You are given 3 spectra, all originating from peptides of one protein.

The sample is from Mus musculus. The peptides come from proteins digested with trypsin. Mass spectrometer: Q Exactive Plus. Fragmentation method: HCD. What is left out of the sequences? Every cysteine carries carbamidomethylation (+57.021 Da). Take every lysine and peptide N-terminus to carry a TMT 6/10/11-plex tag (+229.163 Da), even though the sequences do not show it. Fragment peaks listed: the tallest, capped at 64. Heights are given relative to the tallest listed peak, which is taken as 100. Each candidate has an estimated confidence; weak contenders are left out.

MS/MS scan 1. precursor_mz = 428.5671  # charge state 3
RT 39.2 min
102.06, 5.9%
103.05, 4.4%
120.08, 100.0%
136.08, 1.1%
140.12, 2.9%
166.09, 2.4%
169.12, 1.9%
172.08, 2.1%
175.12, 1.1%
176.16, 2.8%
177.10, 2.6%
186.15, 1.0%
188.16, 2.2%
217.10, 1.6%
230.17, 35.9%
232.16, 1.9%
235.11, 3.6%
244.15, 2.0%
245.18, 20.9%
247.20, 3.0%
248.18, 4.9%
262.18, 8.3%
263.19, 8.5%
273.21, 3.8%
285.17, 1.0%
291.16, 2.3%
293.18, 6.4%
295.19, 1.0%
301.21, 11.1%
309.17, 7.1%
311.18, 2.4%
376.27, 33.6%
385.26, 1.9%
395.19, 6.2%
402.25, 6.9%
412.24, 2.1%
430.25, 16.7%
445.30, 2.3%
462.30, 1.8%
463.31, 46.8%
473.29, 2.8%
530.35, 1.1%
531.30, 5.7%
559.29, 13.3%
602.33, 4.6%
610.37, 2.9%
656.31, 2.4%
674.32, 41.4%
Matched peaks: 120.08 (F immonium), 463.31 (y2), 674.32 (b4), 230.17 (cleaved tag), 376.27 (y1), 430.25 (b2), 559.29 (b3), 301.21 (b1), 402.25 (a2), 102.06 (E immonium), 531.30 (a3), 273.21 (a1), 235.11 (internal-FS), 610.37 (y3), 656.31 (b4-H2O), 445.30 (y2-H2O), 412.24 (b2-H2O), 232.16 (y2 2+), 217.10 (internal-FS-H2O)
First choice: AEEDFSK, 0.99

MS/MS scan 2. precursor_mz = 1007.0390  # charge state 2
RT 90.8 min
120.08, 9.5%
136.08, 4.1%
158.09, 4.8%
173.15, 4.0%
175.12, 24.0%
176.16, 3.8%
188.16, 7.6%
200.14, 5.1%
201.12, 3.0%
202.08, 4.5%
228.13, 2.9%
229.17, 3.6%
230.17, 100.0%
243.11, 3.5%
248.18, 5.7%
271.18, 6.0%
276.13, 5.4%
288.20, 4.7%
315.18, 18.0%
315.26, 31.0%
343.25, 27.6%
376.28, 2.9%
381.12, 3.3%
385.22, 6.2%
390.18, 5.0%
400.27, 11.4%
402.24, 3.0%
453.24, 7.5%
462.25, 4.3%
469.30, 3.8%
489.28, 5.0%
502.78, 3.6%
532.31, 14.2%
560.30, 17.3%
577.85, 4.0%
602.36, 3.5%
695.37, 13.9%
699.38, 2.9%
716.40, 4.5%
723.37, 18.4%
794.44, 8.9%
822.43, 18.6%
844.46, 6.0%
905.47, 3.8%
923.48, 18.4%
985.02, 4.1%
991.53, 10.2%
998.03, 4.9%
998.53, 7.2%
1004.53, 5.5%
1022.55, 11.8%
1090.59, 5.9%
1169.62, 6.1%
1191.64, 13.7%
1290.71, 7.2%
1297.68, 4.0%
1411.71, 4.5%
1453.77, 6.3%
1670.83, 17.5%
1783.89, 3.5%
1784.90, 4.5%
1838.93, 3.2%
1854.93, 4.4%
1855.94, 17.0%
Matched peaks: 230.17 (cleaved tag), 315.26 (a1), 343.25 (b1), 175.12 (y1), 822.43 (b5), 723.37 (b4), 923.48 (b6), 1670.83 (y14), 560.30 (b3), 532.31 (a3), 695.37 (a4), 1191.64 (y10), 1022.55 (b7), 400.27 (b2), 991.53 (y8), 120.08 (F immonium), 794.44 (a5), 998.53 (precursor-NH3 2+), 1290.71 (y11), 1453.77 (y12), 385.22 (y3-NH3), 1169.62 (b8), 844.46 (y7), 271.18 (y2-NH3), 1090.59 (y9), 1004.53 (b7-H2O), 276.13 (internal-FQ), 200.14 (internal-NI-CO), 489.28 (y4), 390.18 (internal-FQN), 998.03 (precursor-H2O 2+), 158.09 (y1-NH3), 288.20 (y2), 716.40 (y6), 202.08 (internal-SN), 1411.71 (b10), 136.08 (Y immonium), 1297.68 (b9), 905.47 (b6-H2O), 243.11 (internal-QN), 602.36 (y5), 381.12 (internal-GCY), 201.12 (internal-VT), 402.24 (y3), 228.13 (internal-NI), 699.38 (y6-NH3)
First choice: IGCYVTVFQNISNLR, 0.99

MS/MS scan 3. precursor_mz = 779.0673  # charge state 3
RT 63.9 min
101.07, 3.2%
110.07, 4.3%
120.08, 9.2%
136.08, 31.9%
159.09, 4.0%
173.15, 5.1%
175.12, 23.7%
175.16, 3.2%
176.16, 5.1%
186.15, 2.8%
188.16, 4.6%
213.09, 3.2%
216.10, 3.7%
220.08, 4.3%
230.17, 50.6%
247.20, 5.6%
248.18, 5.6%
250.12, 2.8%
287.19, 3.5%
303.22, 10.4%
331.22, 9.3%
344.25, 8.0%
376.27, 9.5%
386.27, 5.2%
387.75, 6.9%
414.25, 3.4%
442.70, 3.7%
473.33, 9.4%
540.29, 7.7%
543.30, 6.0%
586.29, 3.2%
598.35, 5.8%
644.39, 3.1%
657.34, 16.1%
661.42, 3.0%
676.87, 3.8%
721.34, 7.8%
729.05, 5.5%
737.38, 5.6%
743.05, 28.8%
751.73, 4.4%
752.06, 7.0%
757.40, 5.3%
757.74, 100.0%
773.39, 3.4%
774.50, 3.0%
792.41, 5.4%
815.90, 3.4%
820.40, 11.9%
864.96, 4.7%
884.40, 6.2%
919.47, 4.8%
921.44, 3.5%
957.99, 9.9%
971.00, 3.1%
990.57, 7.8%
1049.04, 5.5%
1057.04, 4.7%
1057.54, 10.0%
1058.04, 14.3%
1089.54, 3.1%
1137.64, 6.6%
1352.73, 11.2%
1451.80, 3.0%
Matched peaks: 757.74 (precursor-CH4SO 3+), 230.17 (cleaved tag), 136.08 (Y immonium), 175.12 (y1), 657.34 (b4-CH4SO), 820.40 (b5-CH4SO), 1352.73 (y9), 303.22 (a1), 331.22 (b1), 120.08 (F immonium), 990.57 (y6), 721.34 (b4), 387.75 (y4 2+), 1137.64 (y7), 884.40 (b5), 543.30 (b3-CH4SO), 919.47 (b6-CH4SO), 864.96 (y12 2+), 676.87 (y9 2+), 773.39 (precursor-NH3 3+), 414.25 (b2-CH4SO), 101.07 (Q immonium), 644.39 (y3-NH3), 661.42 (y3), 1451.80 (y10), 774.50 (y4)
First choice: TM(ox)ENYVSQFSEIKER, 0.99

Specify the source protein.
Bridging integrator 2 (Bin2, D3Z6Q9).

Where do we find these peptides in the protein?
TMENYVSQFSEIKER (124-138), AEEDFSK (173-179), IGCYVTVFQNISNLR (203-217).

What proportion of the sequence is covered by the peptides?
Of 489 residues, they cover 37 (8%).